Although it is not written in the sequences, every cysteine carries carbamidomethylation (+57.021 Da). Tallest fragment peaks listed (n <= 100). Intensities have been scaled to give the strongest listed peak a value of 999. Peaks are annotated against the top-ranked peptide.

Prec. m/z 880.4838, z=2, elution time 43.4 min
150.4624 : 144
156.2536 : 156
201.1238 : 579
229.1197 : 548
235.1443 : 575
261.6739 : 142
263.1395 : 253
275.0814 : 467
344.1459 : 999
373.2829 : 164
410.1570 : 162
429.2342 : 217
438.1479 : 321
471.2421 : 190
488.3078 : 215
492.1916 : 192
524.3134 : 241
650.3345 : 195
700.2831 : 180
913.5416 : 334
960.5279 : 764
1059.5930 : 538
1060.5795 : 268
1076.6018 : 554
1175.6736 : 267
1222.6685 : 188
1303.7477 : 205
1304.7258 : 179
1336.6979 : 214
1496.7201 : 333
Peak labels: 524.3134 -> y4+; 913.5416 -> y7+ +YLL; 1076.6018 -> y8+ +Y; 1175.6736 -> y9+ +V; 1303.7477 -> y10+ +Q; 229.1197 -> b2+ +VE; 344.1459 -> b3+ +D; 1059.5930 -> y8-NH3+; 201.1238 -> a2+; 235.1443 -> int(VY-CO); 263.1395 -> int(VY)
Likeliest peptide: VEDIQVYYLLTLYK
Posterior probability: 99%
Other possibilities: none in contention
Modified residues: none
Calculated monoisotopic mass: 1758.9444 Da
Mass error: +4.9 ppm
Matched intensity: 52%
Order not shown by the fragments: V1-E2, Y8-L10, T11-K14

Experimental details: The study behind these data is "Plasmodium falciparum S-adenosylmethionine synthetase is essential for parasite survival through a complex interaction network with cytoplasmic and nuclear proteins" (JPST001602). Enzymatic digestion was performed using trypsin. Fragmentation: HCD.